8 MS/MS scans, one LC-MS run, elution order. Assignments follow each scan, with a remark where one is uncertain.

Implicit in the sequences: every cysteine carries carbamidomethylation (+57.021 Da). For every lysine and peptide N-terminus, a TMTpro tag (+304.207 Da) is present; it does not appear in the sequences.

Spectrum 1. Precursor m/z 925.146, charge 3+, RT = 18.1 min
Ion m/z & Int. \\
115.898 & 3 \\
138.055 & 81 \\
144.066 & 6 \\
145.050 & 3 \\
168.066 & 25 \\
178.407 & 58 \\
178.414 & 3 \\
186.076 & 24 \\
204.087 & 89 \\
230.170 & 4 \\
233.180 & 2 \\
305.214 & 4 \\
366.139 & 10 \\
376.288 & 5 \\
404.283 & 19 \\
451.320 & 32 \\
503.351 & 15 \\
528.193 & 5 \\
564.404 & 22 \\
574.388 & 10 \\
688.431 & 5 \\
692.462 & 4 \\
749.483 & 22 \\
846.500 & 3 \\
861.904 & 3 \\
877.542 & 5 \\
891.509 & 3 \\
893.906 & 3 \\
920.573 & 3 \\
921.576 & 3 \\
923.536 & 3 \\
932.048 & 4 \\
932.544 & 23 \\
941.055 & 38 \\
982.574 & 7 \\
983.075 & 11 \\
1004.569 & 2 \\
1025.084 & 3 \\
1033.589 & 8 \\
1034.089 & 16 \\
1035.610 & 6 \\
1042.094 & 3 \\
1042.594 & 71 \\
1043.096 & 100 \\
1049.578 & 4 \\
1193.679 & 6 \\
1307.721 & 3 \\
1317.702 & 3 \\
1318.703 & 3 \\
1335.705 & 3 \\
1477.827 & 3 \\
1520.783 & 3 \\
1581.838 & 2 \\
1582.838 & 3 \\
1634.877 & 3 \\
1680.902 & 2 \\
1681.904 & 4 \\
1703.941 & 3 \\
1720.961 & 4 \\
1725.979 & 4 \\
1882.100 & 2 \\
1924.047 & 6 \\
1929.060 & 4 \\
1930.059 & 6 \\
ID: VVANGTGTQGQLK, glycosylated (about 892 Da of glycan, composition uncertain), 90%
Peak identities:
HexNAc fragment	138.055
HexNAc fragment	144.066
HexNAc-2H2O	168.066
HexNAc-H2O	186.076
HexNAc	204.087
intact tag	305.214
HexHexNAc	366.139
a1	376.288
b1	404.283
y1	451.320
b2	503.351
Hex2HexNAc	528.193
y2	564.404
b3	574.388
b4	688.431
y3	692.462
y4	749.483
b6	846.500
y5	877.542
Y0 2+	941.055
b8	1004.569
y7	1035.610
Y1 2+	1042.594
Y1 2+ M+1	1043.096
y9	1193.679
y10	1307.721
b11	1317.702
b11 M+1	1318.703
y12	1477.827

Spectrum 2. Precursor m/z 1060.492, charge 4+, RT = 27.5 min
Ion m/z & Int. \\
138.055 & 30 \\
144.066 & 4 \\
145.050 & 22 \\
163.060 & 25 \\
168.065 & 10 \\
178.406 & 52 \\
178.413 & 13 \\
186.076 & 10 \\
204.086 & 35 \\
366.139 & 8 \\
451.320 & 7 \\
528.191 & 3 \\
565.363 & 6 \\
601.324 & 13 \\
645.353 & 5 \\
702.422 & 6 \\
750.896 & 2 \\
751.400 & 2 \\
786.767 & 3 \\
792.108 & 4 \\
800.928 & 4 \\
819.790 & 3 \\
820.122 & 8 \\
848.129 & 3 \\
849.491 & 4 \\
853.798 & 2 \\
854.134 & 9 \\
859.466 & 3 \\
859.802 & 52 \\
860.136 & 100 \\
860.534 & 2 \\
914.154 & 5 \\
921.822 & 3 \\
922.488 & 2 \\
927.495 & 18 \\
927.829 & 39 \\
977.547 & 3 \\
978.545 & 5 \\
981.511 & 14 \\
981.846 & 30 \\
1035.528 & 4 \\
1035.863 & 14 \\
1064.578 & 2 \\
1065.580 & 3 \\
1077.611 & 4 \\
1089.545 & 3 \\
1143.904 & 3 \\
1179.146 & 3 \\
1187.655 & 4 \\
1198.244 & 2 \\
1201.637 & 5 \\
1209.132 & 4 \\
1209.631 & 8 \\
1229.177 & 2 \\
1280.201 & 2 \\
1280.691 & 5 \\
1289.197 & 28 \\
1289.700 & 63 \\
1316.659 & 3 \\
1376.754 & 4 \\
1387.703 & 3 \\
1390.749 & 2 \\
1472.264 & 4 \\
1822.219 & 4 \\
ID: N[+1864.6342]ISGVVLADHSGAFHNK, 90%
Protein match: Nicastrin (NCSTN, Q92542)
Taxon: Homo sapiens
Peak identities:
HexNAc fragment	138.055
HexNAc fragment	144.066
HexNAc-2H2O	168.065
HexNAc-H2O	186.076
HexNAc	204.086
HexHexNAc	366.139
y1	451.320
Hex2HexNAc	528.191
y2	565.363
y8 2+	601.324
y3	702.422
y11 2+	750.896
y11 2+ M+1	751.400
Y0 3+	792.108
y4	849.491
Y1 3+	859.802
Y1 3+ M+1	860.136
Y2 3+	927.495
Y2 3+ M+1	927.829
y6	977.547
Y3 3+	981.511
Y3 3+ M+1	981.846
Y4 3+	1035.528
Y4 3+ M+1	1035.863
y7	1064.578
y7 M+1	1065.580
Y5 3+	1089.545
Y0 2+	1187.655
y8	1201.637
Y1 2+	1289.197
Y1 2+ M+1	1289.700
y9	1316.659
y10	1387.703
Y2 2+	1390.749

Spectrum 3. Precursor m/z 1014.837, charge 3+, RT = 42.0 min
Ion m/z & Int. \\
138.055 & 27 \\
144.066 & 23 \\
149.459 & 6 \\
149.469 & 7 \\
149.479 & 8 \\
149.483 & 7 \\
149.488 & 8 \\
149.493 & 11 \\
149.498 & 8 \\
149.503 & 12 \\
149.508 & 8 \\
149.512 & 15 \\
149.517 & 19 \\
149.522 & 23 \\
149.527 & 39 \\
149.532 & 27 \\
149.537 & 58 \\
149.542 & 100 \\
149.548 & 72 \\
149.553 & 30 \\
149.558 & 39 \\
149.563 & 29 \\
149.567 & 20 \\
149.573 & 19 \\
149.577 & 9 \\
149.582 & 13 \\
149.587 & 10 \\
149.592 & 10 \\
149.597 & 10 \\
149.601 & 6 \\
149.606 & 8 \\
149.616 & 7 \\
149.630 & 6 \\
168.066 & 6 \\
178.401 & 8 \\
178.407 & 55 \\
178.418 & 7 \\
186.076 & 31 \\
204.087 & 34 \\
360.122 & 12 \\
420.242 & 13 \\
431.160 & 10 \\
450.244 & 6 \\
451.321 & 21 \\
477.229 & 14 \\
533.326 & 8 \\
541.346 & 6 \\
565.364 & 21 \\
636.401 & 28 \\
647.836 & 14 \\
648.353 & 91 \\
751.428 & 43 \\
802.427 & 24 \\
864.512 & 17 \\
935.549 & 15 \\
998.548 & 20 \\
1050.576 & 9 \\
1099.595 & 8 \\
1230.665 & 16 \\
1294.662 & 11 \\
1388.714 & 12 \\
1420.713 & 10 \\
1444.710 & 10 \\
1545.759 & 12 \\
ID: unassigned

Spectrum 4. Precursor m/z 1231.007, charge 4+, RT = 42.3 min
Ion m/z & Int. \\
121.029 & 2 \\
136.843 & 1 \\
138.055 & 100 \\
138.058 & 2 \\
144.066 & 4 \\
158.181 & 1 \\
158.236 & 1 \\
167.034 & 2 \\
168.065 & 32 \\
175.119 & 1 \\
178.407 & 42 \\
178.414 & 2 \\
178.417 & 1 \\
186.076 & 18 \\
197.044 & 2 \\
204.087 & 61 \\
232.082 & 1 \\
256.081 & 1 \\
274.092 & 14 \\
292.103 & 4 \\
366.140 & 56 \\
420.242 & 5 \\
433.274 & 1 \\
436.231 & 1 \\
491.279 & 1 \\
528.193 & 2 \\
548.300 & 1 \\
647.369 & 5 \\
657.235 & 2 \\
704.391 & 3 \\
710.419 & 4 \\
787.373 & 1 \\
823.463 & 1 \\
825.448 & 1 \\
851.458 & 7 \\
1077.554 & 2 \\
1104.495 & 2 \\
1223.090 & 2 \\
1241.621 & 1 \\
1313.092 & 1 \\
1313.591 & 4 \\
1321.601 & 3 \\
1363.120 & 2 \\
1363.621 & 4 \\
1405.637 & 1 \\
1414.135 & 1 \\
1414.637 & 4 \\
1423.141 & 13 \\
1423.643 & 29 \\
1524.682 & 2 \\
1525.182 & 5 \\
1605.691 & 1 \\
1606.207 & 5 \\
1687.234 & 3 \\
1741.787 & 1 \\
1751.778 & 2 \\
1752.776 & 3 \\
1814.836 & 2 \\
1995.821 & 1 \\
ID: DAGVGFPEYQEEDN[+2278.8092]STYNFR, 90%
Protein match: Cation-independent mannose-6-phosphate receptor (IGF2R, P11717)
Taxon: Homo sapiens
Peak identities:
HexNAc fragment	138.055
HexNAc fragment	144.066
HexNAc-2H2O	168.065
y1	175.119
HexNAc-H2O	186.076
HexNAc	204.087
NeuAc-H2O	274.092
NeuAc	292.103
HexHexNAc	366.140
b1	420.242
y3	436.231
b2	491.279
Hex2HexNAc	528.193
b3	548.300
b4	647.369
HexHexNAcNeuAc	657.235
b5	704.391
y6	787.373
a6	823.463
b6	851.458
b8	1077.554
Y0 2+	1321.601
Y1 2+	1423.141
Y1 2+ M+1	1423.643
Y2 2+	1524.682
Y2 2+ M+1	1525.182
b13	1741.787
y16	1995.821

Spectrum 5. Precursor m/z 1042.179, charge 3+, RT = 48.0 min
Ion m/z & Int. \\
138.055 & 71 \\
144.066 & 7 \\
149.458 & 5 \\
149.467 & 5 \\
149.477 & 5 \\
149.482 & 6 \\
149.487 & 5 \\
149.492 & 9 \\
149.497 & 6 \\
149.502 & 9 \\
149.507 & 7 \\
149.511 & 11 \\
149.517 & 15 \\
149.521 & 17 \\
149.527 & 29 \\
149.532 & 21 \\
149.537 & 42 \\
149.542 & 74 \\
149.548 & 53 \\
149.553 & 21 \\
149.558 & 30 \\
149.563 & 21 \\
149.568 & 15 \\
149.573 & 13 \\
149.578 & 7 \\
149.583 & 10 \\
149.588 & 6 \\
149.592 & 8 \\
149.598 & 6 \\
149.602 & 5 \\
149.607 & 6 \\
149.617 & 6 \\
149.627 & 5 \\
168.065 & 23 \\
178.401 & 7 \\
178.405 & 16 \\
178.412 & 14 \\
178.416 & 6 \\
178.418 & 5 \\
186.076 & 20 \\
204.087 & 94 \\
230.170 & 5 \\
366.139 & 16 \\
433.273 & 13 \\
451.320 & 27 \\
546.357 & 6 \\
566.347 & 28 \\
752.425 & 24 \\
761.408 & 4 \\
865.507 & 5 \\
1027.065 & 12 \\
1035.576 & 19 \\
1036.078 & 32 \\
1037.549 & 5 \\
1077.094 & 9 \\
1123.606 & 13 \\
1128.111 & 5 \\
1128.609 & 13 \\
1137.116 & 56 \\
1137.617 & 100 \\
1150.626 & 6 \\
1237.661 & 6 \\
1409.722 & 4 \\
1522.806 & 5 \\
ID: QIN[+1054.3700]SSISGNLWDK, 90%
Protein match: Di-N-acetylchitobiase (CTBS, Q01459)
Taxon: Homo sapiens
Peak identities:
HexNAc fragment	138.055
HexNAc fragment	144.066
HexNAc-2H2O	168.065
HexNAc-H2O	186.076
HexNAc	204.087
HexHexNAc	366.139
b1	433.273
y1	451.320
b2	546.357
y2	566.347
y3	752.425
y4	865.507
Y0 2+	1035.576
Y0 2+ M+1	1036.078
y7	1123.606
Y1 2+	1137.116
Y1 2+ M+1	1137.617

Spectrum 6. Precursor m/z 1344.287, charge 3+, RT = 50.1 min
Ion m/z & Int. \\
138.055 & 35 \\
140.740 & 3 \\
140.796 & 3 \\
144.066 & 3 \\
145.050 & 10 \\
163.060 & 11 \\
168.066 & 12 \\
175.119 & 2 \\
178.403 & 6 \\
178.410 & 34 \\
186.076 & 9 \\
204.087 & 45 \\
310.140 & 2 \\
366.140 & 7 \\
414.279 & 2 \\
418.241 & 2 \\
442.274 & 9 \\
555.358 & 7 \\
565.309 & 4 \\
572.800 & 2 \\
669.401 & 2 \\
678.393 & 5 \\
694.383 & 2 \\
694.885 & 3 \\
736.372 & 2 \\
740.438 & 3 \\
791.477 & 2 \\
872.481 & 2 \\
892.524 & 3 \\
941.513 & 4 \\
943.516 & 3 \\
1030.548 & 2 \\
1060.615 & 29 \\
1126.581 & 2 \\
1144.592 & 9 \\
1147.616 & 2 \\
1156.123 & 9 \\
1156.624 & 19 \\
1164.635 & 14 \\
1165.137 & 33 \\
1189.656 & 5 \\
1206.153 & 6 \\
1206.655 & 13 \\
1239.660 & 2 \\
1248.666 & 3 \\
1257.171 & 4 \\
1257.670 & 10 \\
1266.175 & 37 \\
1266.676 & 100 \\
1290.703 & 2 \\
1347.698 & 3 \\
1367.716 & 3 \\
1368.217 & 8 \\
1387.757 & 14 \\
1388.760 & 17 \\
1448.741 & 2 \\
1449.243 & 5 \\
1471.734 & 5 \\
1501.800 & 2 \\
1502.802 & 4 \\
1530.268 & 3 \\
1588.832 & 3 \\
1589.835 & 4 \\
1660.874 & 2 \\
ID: HLN[+1702.5813]ASNPTEPATIIFTAAR, 90%
Protein match: Torsin-1A-interacting protein 2 (TOR1AIP2, Q8NFQ8)
Taxon: Homo sapiens
Peak identities:
HexNAc fragment	138.055
HexNAc fragment	144.066
HexNAc-2H2O	168.066
y1	175.119
HexNAc-H2O	186.076
HexNAc	204.087
HexHexNAc	366.140
a1	414.279
y4	418.241
b1	442.274
b2	555.358
y5	565.309
b3	669.401
y6	678.393
y13 2+	694.383
y13 2+ M+1	694.885
b4	740.438
y7	791.477
y8	892.524
b6	941.513
y10	1060.615
Y0 2+	1164.635
Y0 2+ M+1	1165.137
y11	1189.656
Y1 2+	1266.175
Y1 2+ M+1	1266.676
y12	1290.703
b10-H2O	1347.698
Y2 2+	1367.716
Y2 2+ M+1	1368.217
y13	1387.757
y13 M+1	1388.760
Y3 2+	1448.741
Y3 2+ M+1	1449.243
y14	1501.800
y14 M+1	1502.802
y15	1588.832
y15 M+1	1589.835

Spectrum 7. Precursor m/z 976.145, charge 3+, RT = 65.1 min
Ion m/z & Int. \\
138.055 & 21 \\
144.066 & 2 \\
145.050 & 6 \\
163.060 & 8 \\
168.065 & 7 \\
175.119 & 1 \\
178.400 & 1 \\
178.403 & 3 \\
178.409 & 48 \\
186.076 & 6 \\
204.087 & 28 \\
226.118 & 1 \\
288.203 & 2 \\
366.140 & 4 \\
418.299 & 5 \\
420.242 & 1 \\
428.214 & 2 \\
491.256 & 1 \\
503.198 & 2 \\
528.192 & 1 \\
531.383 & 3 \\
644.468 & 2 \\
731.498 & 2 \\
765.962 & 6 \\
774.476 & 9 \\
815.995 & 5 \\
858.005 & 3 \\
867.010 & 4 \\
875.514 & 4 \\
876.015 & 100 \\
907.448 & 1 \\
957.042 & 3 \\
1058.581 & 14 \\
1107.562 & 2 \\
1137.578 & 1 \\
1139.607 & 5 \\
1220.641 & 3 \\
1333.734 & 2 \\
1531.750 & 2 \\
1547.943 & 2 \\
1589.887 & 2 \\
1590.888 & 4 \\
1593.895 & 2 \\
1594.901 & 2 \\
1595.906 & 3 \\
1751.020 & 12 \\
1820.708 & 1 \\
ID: LLLSIN[+1378.4757]VTNTR, 90%
Protein match: Integrin alpha-3 (ITGA3, P26006)
Taxon: Homo sapiens
Peak identities:
HexNAc fragment	138.055
HexNAc fragment	144.066
HexNAc-2H2O	168.065
y1	175.119
HexNAc-H2O	186.076
HexNAc	204.087
HexHexNAc	366.140
b1	418.299
y4	491.256
Hex2HexNAc	528.192
b2	531.383
b3	644.468
b4	731.498
Y0 2+	774.476
Y1 2+	876.015
Y3 2+	1058.581
Y4 2+	1139.607
Y5 2+	1220.641
Y0	1547.943
Y1	1751.020

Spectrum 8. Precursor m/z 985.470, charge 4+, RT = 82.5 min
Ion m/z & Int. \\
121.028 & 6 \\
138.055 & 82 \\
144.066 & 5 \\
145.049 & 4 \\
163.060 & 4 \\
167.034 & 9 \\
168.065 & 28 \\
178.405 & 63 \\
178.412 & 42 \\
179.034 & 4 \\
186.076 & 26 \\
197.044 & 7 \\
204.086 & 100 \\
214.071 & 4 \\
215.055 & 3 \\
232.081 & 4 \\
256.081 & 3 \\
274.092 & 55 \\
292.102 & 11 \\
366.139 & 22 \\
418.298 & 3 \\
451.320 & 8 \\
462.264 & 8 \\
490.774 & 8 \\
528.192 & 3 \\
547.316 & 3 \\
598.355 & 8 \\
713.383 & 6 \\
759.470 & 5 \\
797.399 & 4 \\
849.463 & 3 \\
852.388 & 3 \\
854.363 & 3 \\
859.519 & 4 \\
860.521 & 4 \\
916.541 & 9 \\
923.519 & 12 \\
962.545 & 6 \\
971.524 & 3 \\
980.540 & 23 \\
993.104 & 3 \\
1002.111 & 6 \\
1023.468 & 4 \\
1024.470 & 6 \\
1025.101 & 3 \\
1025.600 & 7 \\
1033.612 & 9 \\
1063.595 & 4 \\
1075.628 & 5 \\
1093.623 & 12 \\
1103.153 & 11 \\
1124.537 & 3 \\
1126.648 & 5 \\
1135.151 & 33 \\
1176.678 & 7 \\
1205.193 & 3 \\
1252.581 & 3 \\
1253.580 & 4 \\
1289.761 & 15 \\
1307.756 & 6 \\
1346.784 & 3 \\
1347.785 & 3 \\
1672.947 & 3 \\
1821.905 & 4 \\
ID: LNN[+1872.6505]ITIIGPLDM[+15.9949]K, 90%
Protein match: Transmembrane protein 106B (TMEM106B, Q9NUM4)
Taxon: Homo sapiens
Peak identities:
HexNAc fragment	138.055
HexNAc fragment	144.066
HexNAc-2H2O	168.065
HexNAc-H2O	186.076
HexNAc	204.086
NeuAc-H2O	274.092
NeuAc	292.102
HexHexNAc	366.139
b1	418.298
y1	451.320
y5 2+	462.264
y6 2+	490.774
Hex2HexNAc	528.192
y7 2+	547.316
y2	598.355
y3	713.383
b4	759.470
y5-CH4SO	859.519
b5	860.521
y6-CH4SO	916.541
y5	923.519
y6	980.540
Y0 2+	1033.612
y7	1093.623
Y1 2+	1135.151
y9	1307.756

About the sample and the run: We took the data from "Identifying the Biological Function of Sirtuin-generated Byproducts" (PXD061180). The origin of the sample is Homo sapiens. Sample details: strain: HCT116; material: cell lysate; extract: soluble fraction after 48-58 °C heat gradient; multiplexed treatments: water control, O-acetyl-ADP-ribose, ADP-ribose, nicotinamide, NAD, AMP (1 mM each). Digest: trypsin. Instrument = Orbitrap Fusion Lumos; fragmentation = HCD.